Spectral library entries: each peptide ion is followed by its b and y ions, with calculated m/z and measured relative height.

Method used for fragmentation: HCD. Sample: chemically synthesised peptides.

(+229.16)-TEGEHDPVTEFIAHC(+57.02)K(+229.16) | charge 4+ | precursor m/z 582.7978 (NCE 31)
    331.218 ... 10 <b1>
    337.186 ... 150 <y3++>
    372.705 ... 60 <y4++>
    376.276 ... 130 <y1>
    392.195 ... 320 <b5++>
    429.247 ... 10 <y5++>
    449.709 ... 999 <b6++>
    460.260 ... 30 <b2>
    477.594 ... 120 <y10+++>
    498.235 ... 70 <b7++>
    502.781 ... 60 <y6++>
    517.282 ... 20 <b3>
    536.306 ... 320 <y2>
    547.769 ... 100 <b8++>
    561.622 ... 80 <y12+++>
    567.302 ... 60 <y7++>
    598.293 ... 30 <b9++>
    617.826 ... 310 <y8++>
    646.325 ... 370 <b4>
    662.815 ... 230 <b10++>
    667.360 ... 80 <y9++>
    673.365 ... 210 <y3>
    715.887 ... 909 <y10++>
    736.349 ... 160 <b11++>
    744.402 ... 170 <y4>
    773.400 ... 160 <y11++>
    783.383 ... 40 <b5>
    792.891 ... 40 <b12++>
    828.409 ... 40 <b13++>
    857.486 ... 60 <y5>
    898.410 ... 180 <b6>
    1004.555 ... 20 <y6>
    1133.598 ... 20 <y7>

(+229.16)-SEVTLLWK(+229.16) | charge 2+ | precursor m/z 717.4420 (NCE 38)
    317.202 ... 360 <b1>
    376.276 ... 999 <y1>
    446.245 ... 949 <b2>
    545.313 ... 440 <b3>
    562.355 ... 779 <y2>
    646.361 ... 569 <b4>
    675.439 ... 380 <y3>
    759.445 ... 569 <b5>
    788.523 ... 160 <y4>
    872.529 ... 450 <b6>
    889.571 ... 200 <y5>
    988.639 ... 90 <y6>
    1058.608 ... 60 <b7>
    1117.682 ... 40 <y7>

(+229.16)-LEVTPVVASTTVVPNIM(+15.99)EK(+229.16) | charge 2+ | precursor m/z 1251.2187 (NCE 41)
    343.254 ... 330 <b1>
    376.276 ... 180 <y1>
    472.297 ... 999 <b2>
    505.318 ... 90 <y2>
    571.365 ... 360 <b3>
    652.354 ... 10 <y3>
    672.413 ... 360 <b4>
    769.466 ... 40 <b5>
    868.534 ... 190 <b6>
    967.603 ... 80 <b7>
    976.534 ... 20 <y6>
    1038.640 ... 50 <b8>
    1125.672 ... 20 <b9>

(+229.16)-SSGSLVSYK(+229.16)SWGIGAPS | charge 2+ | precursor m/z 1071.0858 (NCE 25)
    820.956 ... 77 <b11++>
    906.009 ... 307 <b13++>
    934.520 ... 154 <b14++>
    970.038 ... 999 <b15++>

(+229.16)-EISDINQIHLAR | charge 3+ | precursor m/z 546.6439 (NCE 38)
    175.119 ... 170 <y1>
    246.156 ... 120 <y2>
    248.653 ... 180 <y4++>
    305.195 ... 20 <y5++>
    359.213 ... 50 <b1>
    359.240 ... 170 <y3>
    369.224 ... 20 <y6++>
    426.246 ... 20 <y7++>
    472.297 ... 130 <b2>
    496.299 ... 549 <y4>
    559.329 ... 100 <b3>
    609.383 ... 230 <y5>
    674.356 ... 999 <b4>
    737.442 ... 110 <y6>
    787.440 ... 190 <b5>
    851.485 ... 90 <y7>
    901.483 ... 120 <b6>
    1029.541 ... 50 <b7>
    1142.625 ... 10 <b8>

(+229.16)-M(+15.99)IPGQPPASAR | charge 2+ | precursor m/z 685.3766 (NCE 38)
    175.119 ... 360 <y1>
    246.156 ... 60 <y2>
    299.669 ... 10 <y6++>
    333.188 ... 40 <y3>
    377.206 ... 529 <b1>
    404.225 ... 20 <y4>
    440.735 ... 30 <y9++>
    490.290 ... 210 <b2>
    497.277 ... 10 <y10++>
    501.278 ... 60 <y5>
    598.331 ... 390 <y6>
    644.364 ... 80 <b4>
    726.389 ... 20 <y7>
    772.422 ... 120 <b5>
    783.411 ... 80 <y8>
    880.464 ... 999 <y9>
    993.548 ... 160 <y10>

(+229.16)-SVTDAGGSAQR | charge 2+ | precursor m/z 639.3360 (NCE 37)
    175.119 ... 420 <y1>
    303.178 ... 30 <y2>
    317.202 ... 200 <b1>
    374.215 ... 30 <y3>
    416.271 ... 130 <b2>
    517.318 ... 100 <b3>
    575.290 ... 80 <y6>
    632.345 ... 769 <b4>
    646.327 ... 999 <y7>
    703.382 ... 190 <b5>
    760.404 ... 120 <b6>
    761.354 ... 130 <y8>
    817.425 ... 250 <b7>
    862.401 ... 270 <y9>
    904.457 ... 270 <b8>
    961.470 ... 160 <y10>
    975.494 ... 200 <b9>
    1103.553 ... 210 <b10>

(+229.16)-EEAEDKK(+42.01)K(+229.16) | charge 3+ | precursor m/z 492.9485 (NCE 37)
    273.694 ... 90 <y2++>
    337.742 ... 310 <y3++>
    359.213 ... 110 <b1>
    376.276 ... 999 <y1>
    395.255 ... 200 <y4++>
    459.777 ... 20 <y5++>
    466.232 ... 20 <b6++>
    488.255 ... 260 <b2>
    495.295 ... 70 <y6++>
    546.381 ... 759 <y2>
    551.285 ... 130 <b7++>
    559.292 ... 280 <b3>
    559.816 ... 30 <y7++>
    674.476 ... 70 <y3>
    688.335 ... 330 <b4>
    789.503 ... 50 <y4>
    803.362 ... 430 <b5>
    931.457 ... 100 <b6>

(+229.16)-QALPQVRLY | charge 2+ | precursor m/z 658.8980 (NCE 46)
    182.081 ... 40 <y1>
    295.165 ... 50 <y2>
    358.229 ... 539 <b1>
    429.266 ... 939 <b2>
    451.266 ... 60 <y3>
    480.287 ... 30 <y8++>
    511.819 ... 20 <b7++>
    542.350 ... 999 <b3>
    550.335 ... 60 <y4>
    639.403 ... 30 <b4>
    678.393 ... 20 <y5>
    767.461 ... 200 <b5>
    775.446 ... 230 <y6>
    866.530 ... 30 <b6>
    888.530 ... 50 <y7>
    959.567 ... 100 <y8>

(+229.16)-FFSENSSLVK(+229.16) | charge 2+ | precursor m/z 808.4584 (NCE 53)
    376.276 ... 390 <y1>
    377.239 ... 999 <b1>
    475.344 ... 130 <y2>
    524.307 ... 330 <b2>
    588.428 ... 30 <y3>
    611.339 ... 180 <b3>
    675.460 ... 20 <y4>
    740.382 ... 150 <b4>
    854.425 ... 110 <b5>
    941.457 ... 40 <b6>
    1028.489 ... 20 <b7>

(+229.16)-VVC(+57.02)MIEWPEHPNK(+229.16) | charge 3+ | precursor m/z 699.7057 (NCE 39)
    294.189 ... 80 <y3++>
    329.239 ... 140 <b1>
    362.719 ... 120 <y4++>
    376.276 ... 190 <y1>
    427.240 ... 10 <y5++>
    428.307 ... 120 <b2>
    475.766 ... 90 <y6++>
    490.319 ... 180 <y2>
    568.806 ... 40 <y7++>
    587.371 ... 999 <y3>
    719.378 ... 310 <b4>
    724.430 ... 50 <y4>
    755.873 ... 10 <b10++>
    832.462 ... 190 <b5>
    853.473 ... 30 <y5>
    950.526 ... 110 <y6>
    961.505 ... 440 <b6>
    1147.584 ... 80 <b7>
    1373.679 ... 20 <b9>

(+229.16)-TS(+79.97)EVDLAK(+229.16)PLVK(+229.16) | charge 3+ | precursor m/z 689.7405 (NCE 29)
    331.218 ... 70 <b1>
    376.276 ... 300 <y1>
    475.344 ... 70 <y2>
    498.216 ... 80 <b2>
    521.873 ... 150 <y5++>
    557.392 ... 140 <y6++>
    588.428 ... 30 <y3>
    613.934 ... 999 <y7++>
    627.259 ... 40 <b3>
    671.447 ... 140 <y8++>
    685.481 ... 749 <y4>
    691.870 ... 889 <b8++>
    720.981 ... 140 <y9++>
    726.327 ... 60 <b4>
    785.503 ... 290 <y10++>
    796.939 ... 50 <b10++>
    841.354 ... 160 <b5>
    846.473 ... 40 <b11++>
    869.002 ... 30 <y11++>
    1025.475 ... 20 <b7>